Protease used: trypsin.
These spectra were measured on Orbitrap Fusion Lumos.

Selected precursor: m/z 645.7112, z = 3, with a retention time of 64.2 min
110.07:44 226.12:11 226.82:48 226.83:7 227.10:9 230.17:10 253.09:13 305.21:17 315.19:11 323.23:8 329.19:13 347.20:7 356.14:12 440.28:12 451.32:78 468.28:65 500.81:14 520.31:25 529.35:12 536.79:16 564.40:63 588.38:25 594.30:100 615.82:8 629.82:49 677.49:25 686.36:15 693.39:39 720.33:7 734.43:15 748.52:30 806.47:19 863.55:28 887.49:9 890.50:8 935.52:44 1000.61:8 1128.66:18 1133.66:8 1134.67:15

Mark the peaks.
{"y1 +K(tmtpro)": 451.32, "y2 +I": 564.40, "y3 +I": 677.49, "y4 +A": 748.52, "y5 +D": 863.55, "y6 +H": 1000.61, "y6 2+": 500.81, "y10 2+": 734.43, "b1 +(tmtpro)-Y": 468.28, "b3 +PQ": 693.39, "b4 +L": 806.47, "b5 +E": 935.52, "b6 2+ +H": 536.79, "b7 2+ +D": 594.30, "b8 2+ +A": 629.82, "b9 2+ +I": 686.36, "a1": 440.28, "internal PQ": 226.12, "internal HD": 253.09, "internal PQLEHD": 720.33, "imm(H)": 110.07, "intact tag": 305.21}

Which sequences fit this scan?
(tmtpro)-YPQLEHDAIIK(tmtpro) (0.99)

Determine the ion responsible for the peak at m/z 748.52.
m/z 748.52 is identified as y4, representing the last 4 residues (AIIK), charge 1+.

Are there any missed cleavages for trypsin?
No missed cleavages.